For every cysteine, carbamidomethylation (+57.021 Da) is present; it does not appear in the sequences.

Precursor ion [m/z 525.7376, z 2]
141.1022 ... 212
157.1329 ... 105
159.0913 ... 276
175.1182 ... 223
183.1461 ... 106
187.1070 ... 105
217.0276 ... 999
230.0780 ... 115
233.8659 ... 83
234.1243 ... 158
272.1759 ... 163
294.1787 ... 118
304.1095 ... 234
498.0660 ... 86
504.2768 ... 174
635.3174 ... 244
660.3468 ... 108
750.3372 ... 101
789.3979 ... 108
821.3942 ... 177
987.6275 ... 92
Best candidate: NDWMELSR
Match probability: 0.99
Close rivals: none close
PTMs: none
Formula: C44H67N13O15S
Mass error: +0.6 ppm
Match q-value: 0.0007
Protein: Dihydropyrimidine dehydrogenase [NADP(+)] (DPYD, Q28007)
Observed mass: 1049.461 Da
Fragment ions: 159.0913 (imm. W), 175.1182 (y1+), 230.0780 (b2+), 504.2768 (y4+), 635.3174 (y5+), 821.3942 (y6+)

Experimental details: Sample source (organism): Bos taurus. Conditions of this sample: material: anterior pituitary; time: 21 weeks of age. The sample was digested using trypsin. Recorded with HCD fragmentation (instrument: Q Exactive HF).